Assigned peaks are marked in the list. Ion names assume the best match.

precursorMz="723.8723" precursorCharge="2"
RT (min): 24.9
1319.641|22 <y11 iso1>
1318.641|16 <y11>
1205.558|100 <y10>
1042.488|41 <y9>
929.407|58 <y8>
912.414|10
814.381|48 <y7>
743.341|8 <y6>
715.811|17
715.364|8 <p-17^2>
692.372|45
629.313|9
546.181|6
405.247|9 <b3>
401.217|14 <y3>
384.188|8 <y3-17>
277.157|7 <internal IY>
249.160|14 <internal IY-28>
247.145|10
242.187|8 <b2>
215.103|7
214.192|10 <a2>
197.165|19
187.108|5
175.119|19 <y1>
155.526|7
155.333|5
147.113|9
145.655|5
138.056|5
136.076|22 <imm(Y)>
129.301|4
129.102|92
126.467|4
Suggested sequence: KIYIDANNNPER
ID confidence: almost certain
Other possibilities: none in contention
Formula: C62H99N19O21
Mass error: +2.6 ppm
Explained intensity: 61%
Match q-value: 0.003
Neutral mass: 1445.730 Da
Cleavage: one end was not made by the enzyme
Residues the ladder does not order: P10-E11

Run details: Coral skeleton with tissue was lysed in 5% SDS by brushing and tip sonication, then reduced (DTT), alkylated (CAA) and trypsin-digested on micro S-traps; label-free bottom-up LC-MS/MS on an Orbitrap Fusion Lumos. Experimental condition: organism: Pseudodiploria clivosa; material: coral nubbin (tissue with skeleton). Protease used: trypsin. MS instrument: Orbitrap Fusion Lumos.